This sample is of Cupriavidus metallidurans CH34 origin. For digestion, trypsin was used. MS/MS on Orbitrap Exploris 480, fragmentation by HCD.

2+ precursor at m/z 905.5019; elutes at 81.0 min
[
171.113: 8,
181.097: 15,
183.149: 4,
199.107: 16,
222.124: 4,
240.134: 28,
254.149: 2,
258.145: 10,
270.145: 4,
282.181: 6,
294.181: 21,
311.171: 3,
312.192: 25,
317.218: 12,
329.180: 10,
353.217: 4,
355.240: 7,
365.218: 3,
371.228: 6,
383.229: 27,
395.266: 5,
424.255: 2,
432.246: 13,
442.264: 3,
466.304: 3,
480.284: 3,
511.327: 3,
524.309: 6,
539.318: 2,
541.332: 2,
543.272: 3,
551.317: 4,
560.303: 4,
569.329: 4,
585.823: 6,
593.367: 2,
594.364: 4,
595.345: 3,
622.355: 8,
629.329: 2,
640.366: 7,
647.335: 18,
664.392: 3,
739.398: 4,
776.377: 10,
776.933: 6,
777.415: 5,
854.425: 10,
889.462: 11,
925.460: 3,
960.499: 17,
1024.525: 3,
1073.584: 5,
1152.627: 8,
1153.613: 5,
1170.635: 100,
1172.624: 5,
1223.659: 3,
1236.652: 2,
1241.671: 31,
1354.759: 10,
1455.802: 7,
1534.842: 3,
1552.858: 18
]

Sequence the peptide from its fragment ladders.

Converting the precursor at m/z 905.5019 (2+) to neutral mass gives 1808.989 Da.

The y series is read from the C-terminus and starts from water plus a proton (19.018):
y(n) 317.218: +298.200 = an open gap
y(n) 432.246: +115.028 = tentatively D
y(n) 560.303: +128.057 = Q
y(n) 647.335: +87.032 = S
y(n) 776.377: +129.042 = E
y(n) 889.462: +113.085 = L/I
y(n) 960.499: +71.037 = A
y(n) 1073.584: +113.085 = L/I
y(n) 1170.635: +97.051 = P
y(n) 1241.671: +71.036 = A
y(n) 1354.759: +113.088 = L/I
y(n) 1455.802: +101.043 = T
y(n) 1552.858: +97.056 = P
Subtracting the last y ion from MH+: 257.14 = perhaps E + K, or R + T (order unknown)

Take a proton (1.007) as the start and read the b series from the N-terminus:
b2 258.145: +257.138 = perhaps E + K, or R + T (order unknown)
b(n) 569.329: +311.184 = an open gap
b(n) 640.366: +71.037 = A

Result: [257.138 Da]PTLAPLALESQ[115.028 Da][298.200 Da], incomplete where a mass is shown. L = Leu or Ile.

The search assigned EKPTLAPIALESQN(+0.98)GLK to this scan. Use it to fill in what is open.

257.138 Da is EK, whose residues add up to 257.138.
115.028 Da is N(+0.98), whose residues add up to 115.027.
298.200 Da is GLK, whose residues add up to 298.200.
Its calculated mass is 1808.988 Da, and the precursor gives 1808.989.

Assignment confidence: confident
Peak identities: 171.113 int GL; 181.097 int PT-H2O; 199.107 int PT; 240.134 b2-H2O; 258.145 b2; 282.181 int LAP; 294.181 int PTL-H2O; 312.192 int PTL; 317.218 y3; 353.217 int APIA; 383.229 int PTLA; 395.266 int LAPI; 432.246 y4; 480.284 int PTLAP; 524.309 int PIALE; 541.332 a5; 543.272 y5-NH3; 551.317 b5-H2O; 560.303 y5; 569.329 b5; 585.823 y11 2+; 593.367 int PTLAPI; 622.355 b6-H2O; 629.329 y6-H2O; 640.366 b6; 647.335 y6; 776.377 y7; 776.933 y15 2+; 889.462 y8; 960.499 y9; 1073.584 y10; 1152.627 y11-H2O; 1153.613 y11-NH3; 1170.635 y11; 1223.659 y12-H2O; 1241.671 y12; 1354.759 y13; 1455.802 y14; 1534.842 y15-H2O; 1552.858 y15